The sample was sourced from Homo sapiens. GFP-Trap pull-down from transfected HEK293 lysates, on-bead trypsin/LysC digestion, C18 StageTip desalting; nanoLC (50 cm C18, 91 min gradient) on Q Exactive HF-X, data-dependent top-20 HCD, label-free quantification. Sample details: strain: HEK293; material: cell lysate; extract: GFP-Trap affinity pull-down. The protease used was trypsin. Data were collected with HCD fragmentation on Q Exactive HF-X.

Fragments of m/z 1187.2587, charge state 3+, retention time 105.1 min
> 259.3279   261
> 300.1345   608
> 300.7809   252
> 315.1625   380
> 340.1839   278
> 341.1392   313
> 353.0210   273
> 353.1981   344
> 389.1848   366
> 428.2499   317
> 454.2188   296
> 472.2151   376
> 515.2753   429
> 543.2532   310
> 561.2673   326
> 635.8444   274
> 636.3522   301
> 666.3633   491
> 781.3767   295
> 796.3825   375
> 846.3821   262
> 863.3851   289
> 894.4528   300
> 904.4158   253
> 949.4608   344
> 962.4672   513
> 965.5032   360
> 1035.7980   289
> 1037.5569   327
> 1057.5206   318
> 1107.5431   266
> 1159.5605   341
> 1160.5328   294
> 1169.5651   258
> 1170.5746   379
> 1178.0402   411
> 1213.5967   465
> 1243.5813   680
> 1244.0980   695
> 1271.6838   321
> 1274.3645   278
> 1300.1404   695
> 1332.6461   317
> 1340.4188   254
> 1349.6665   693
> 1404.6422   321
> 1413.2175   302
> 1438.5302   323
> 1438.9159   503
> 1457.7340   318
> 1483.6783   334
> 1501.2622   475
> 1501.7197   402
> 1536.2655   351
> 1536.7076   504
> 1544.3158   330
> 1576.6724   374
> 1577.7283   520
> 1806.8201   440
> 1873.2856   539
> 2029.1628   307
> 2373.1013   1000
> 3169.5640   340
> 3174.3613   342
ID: VSMATASSQVLIPEINLNDTFDTFALDFSREK
Confidence in the match: 90%
Runners-up: none close
PTMs: none
Calculated mass: 3558.7552 Da
Precursor error: -0.3 ppm
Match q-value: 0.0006
Species: Homo sapiens
Observed mass: 3558.754 Da
Residues whose order the peaks leave open: V1-A4, T5-A6, L11-F24, F28-K32
Marked peaks:
m/z 300.1345: b3-H2O
m/z 340.1839: internal-IPE
m/z 389.1848: b4
m/z 428.2499: internal-SQVL
m/z 472.2151: b5-H2O
m/z 543.2532: b6-H2O
m/z 561.2673: b6
m/z 666.3633: y5
m/z 781.3767: y6
m/z 846.3821: b9-NH3
m/z 863.3851: b9
m/z 894.4528: y7
m/z 962.4672: b10
m/z 965.5032: y8
m/z 1057.5206: b11-H2O
m/z 1178.0402: y20-NH3^2
m/z 1413.2175: y24^2
m/z 1457.7340: y12-H2O